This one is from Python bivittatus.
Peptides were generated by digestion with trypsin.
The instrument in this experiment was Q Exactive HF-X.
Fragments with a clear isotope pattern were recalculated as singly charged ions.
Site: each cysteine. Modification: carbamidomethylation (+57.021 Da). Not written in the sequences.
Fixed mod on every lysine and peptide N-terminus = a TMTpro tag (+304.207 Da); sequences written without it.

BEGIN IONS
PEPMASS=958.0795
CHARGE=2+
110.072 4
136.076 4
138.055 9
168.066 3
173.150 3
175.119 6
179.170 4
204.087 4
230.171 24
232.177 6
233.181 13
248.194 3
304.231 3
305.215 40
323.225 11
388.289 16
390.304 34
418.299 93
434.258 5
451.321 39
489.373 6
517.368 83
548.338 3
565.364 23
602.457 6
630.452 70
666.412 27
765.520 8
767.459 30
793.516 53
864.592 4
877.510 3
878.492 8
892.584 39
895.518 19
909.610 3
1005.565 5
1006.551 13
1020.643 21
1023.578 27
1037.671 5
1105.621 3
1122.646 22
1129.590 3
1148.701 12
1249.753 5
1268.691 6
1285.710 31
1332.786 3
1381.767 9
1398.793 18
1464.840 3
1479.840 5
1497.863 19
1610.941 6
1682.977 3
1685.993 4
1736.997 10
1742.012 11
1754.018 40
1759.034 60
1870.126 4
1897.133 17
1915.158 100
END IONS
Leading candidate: IVIYVQQTTNK
Assignment confidence: 99%
Lower-ranked matches: none close
Mods: only the fixed ones
Molecular formula: C75[13C]14H149N17[15N]4O24
Calculated mass: 1914.1435 Da
Precursor mass error: +0.5 ppm
Cleavages seen: 10 of 10
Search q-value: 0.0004
Source protein: Rab GTPase-activating protein 1 (RABGAP1, A0A9F2NPU9)
Position in protein: 330-340
Protein's organism: Python bivittatus
Observed mass: 1914.144 Da
Stretches of unproven order: none
Annotated peaks:
136.08 imm(Y)
305.22 intact tag
390.30 a1
418.30 b1
451.32 y1
489.37 a2
517.37 b2
548.34 y2-NH3
565.36 y2
602.46 a3
630.45 b3
666.41 y3
765.52 a4
767.46 y4
793.52 b4
864.59 a5
877.51 y5-H2O
878.49 y5-NH3
892.58 b5
895.52 y5
1005.57 y6-H2O
1006.55 y6-NH3
1020.64 b6
1023.58 y6
1105.62 y7-NH3
1122.65 y7
1148.70 b7
1249.75 b8
1268.69 y8-NH3
1285.71 y8
1332.79 b9-H2O
1381.77 y9-NH3
1398.79 y9
1464.84 b10
1479.84 y10-H2O
1497.86 y10
1915.16 parent